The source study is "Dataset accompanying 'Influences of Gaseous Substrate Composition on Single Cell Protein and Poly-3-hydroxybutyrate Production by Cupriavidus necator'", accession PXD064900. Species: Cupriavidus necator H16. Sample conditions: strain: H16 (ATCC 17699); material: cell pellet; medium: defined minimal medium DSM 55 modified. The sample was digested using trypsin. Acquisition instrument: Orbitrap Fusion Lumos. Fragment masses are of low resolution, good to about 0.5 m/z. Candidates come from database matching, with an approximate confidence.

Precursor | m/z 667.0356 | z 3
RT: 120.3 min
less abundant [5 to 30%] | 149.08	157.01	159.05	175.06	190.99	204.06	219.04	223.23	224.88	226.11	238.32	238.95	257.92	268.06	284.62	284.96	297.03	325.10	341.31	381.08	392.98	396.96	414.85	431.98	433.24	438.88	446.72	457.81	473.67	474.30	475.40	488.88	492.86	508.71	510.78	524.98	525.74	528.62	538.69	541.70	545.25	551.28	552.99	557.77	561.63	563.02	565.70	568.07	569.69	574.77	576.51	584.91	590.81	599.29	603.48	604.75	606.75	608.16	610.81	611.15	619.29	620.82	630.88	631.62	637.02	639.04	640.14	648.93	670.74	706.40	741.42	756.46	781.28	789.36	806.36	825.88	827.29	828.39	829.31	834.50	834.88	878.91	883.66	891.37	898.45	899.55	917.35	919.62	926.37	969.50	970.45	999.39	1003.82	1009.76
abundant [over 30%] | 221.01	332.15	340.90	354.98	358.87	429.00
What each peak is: 204.06 [y2 +GK] | 756.46 [y7] | 969.50 [y10 +AAA] | 741.42 [y15^2] | 834.50 [y17^2 +GE] | 219.04 [b2 +M(+15.99)A] | 332.15 [b3 +I] | 917.35 [b9] | 551.28 [b11^2 +LA] | 898.45 [y9 or b18^2] | 970.45 [y10+i]
Leading candidate: M(+15.99)AIGEALTNLAAAPVKDLGK
Reliability: near certain, 99%
PTMs: oxidation on M1
Formula: C87H151N23O28S
Calculated mass: 1998.0820 Da
Error: +1.5 ppm
Explained intensity: 13%
Source protein: Phosphoribosylformylglycinamidine synthase (purL, Q0KBH8)
Protein's organism: Cupriavidus necator
Precursor neutral mass: 1998.085 Da
Order taken from the database: M1-A2, G4-E5, A6-N9, P14-L18, G19-K20